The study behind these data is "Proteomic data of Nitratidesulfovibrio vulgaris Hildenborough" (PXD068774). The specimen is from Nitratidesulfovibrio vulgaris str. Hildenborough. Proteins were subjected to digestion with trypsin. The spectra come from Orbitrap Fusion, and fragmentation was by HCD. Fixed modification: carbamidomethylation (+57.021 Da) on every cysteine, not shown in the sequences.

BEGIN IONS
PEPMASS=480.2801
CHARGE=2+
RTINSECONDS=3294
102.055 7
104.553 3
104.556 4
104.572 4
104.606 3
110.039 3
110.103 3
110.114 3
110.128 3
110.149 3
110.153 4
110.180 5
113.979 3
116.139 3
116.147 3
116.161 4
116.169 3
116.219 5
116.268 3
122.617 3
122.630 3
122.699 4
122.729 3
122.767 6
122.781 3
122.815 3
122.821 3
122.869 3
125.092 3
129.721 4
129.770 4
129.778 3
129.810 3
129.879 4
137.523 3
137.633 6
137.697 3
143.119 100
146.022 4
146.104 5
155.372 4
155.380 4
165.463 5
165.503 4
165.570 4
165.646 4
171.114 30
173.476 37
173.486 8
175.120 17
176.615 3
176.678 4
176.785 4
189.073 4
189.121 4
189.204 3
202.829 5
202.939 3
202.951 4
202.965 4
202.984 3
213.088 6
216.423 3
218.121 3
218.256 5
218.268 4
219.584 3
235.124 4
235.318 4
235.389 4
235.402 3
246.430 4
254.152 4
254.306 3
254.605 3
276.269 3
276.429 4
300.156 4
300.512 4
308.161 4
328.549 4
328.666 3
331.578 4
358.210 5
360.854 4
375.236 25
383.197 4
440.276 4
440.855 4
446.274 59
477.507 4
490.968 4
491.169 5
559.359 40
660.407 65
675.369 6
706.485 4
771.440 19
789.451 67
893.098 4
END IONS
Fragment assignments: y1 at 175.120 | y3 at 375.236 | y4 at 446.274 | y5 at 559.359 | y6 at 660.407 | y7 at 789.451 | b2 at 171.114 | b3 at 300.156 | y3-NH3 at 358.210 | y7-H2O at 771.440 | b4-H2O at 383.197 | a2 at 143.119 | imm(E) at 102.055
Match: GLETLASIR, 99%
Modifications: none | Error: +0.9 ppm | From protein: Ech hydrogenase, subunit EchE, putative (DVU_0430, Q72EY8) | Organism: Nitratidesulfovibrio vulgaris | Stretches of unproven order: G1-L2, S7-I8